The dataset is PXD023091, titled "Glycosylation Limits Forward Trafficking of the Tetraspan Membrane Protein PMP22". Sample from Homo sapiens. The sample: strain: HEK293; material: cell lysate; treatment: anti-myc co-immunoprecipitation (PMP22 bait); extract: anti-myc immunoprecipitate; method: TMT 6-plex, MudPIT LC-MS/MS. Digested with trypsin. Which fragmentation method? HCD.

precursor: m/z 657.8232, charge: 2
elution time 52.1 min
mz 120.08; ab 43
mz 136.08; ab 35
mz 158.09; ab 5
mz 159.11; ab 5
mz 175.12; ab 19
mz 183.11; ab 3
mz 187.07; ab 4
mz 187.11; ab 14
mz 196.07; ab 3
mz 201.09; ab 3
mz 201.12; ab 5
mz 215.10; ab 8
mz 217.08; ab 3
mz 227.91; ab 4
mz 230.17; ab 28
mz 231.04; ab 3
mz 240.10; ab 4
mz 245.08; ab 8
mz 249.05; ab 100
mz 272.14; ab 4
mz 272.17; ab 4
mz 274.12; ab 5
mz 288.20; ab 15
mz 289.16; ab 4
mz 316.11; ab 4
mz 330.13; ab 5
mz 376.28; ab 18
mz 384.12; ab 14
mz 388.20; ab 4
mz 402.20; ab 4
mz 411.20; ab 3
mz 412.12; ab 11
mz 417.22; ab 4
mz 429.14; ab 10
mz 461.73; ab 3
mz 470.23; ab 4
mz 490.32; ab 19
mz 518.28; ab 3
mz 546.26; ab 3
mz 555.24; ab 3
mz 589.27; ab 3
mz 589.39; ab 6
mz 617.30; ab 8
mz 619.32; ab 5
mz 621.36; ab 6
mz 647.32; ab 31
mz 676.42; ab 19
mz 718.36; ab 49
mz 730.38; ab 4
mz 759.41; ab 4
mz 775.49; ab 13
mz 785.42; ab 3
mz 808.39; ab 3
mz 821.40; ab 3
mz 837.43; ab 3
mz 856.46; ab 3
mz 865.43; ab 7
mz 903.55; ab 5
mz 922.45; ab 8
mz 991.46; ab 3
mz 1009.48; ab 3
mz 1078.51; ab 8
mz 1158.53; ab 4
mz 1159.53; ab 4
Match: [TMT6plex]-GSSGEAFGSSVT [firm, 99%]
Modified residues: a TMT 6/10/11-plex tag on the N-terminus
Formula: C52[13C]4H88N13[15N]O22
Theoretical neutral mass: 1313.6302 Da
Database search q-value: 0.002
Protein: Keratin, type II cytoskeletal 2 epidermal (KRT2, P35908)
Residues: 624-635
Species: Homo sapiens
Specificity: one end was not made by the enzyme
Residues whose order the peaks leave open: G1-G4, S10-T12
Peak annotations: 120.08 (immonium F); 201.12 (y2-H2O); 230.17 (intact tag); 518.28 (b4); 619.32 (a5); 647.32 (b5); 718.36 (b6); 837.43 (a7); 865.43 (b7); 922.45 (b8); 991.46 (b9-H2O); 1009.48 (b9); 1078.51 (b10-H2O)